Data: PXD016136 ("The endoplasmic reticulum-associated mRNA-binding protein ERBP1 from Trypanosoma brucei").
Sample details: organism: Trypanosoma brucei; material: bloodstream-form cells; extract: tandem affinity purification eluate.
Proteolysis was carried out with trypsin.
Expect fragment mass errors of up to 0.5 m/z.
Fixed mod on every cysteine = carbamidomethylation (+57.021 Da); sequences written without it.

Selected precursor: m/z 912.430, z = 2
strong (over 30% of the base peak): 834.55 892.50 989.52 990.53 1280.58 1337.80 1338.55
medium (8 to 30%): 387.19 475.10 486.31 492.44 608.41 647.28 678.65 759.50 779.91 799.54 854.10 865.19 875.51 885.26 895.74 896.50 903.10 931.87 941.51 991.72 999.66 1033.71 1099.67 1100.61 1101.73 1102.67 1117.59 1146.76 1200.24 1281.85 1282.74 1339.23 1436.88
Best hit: MPSAVGYQPTLADEMGR selected as M+1
Match confidence: 0.99
PTMs: none; Molecular formula: C77H123N21O26S2; Monoisotopic mass: 1821.8390 Da; Matched intensity: 44%; Observed mass: 1822.845 Da (M+1 peak)
Peak labels: b4 at 387.19 | b5 at 486.31 | y4 at 492.44 | y6 or a7 at 678.65 | b8 at 834.55 | y8-NH3 at 875.51 | y8 at 892.50 | p-H2O++ at 903.10 | y9 at 989.52 | y10-H2O at 1099.67 | y10-H2O iso1 at 1100.61 | y10 at 1117.59 | y11 at 1280.58 | y12 at 1337.80 | y13 at 1436.88